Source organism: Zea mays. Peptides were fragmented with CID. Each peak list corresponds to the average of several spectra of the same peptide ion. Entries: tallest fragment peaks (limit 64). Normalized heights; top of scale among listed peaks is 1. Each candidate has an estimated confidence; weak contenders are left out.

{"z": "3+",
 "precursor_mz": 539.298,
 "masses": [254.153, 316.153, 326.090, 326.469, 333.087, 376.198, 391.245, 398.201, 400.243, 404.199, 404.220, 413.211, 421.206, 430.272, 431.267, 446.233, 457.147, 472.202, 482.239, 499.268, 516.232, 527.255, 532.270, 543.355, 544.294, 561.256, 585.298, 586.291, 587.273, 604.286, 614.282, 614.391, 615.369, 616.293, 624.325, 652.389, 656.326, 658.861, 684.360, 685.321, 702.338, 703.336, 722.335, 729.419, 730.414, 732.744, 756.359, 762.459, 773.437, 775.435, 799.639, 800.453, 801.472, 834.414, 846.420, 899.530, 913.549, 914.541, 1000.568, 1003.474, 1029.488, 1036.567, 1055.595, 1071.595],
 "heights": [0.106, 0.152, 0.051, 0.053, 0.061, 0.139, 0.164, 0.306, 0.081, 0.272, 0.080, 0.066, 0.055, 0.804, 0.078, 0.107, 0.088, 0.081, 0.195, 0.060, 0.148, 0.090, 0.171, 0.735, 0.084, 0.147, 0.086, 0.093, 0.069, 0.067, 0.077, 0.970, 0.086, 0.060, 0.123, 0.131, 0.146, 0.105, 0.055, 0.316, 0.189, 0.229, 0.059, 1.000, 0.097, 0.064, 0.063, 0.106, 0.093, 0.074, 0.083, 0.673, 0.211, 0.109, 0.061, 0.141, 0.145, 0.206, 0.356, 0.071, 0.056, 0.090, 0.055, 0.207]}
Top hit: AAASPFASLADALLAAR, probability 99%
Modifications: none
Chemical formula: C72H118N20O22
Bonds covered: 9 of 16
Stretches of unproven order: A1-P5, L14-R17
Labelled peaks:
mz,ion
430.272,y(4)
543.355,y(5)
614.391,y(6)
729.419,y(7)
800.453,y(8)
913.549,y(9)
1000.568,y(10)
1071.595,y(11)
398.201,b(5)
616.293,b(7)
703.336,b(8)
527.255,b(6)-H2O
685.321,b(8)-H2O
431.267,y(4) iso1
730.414,y(7) iso1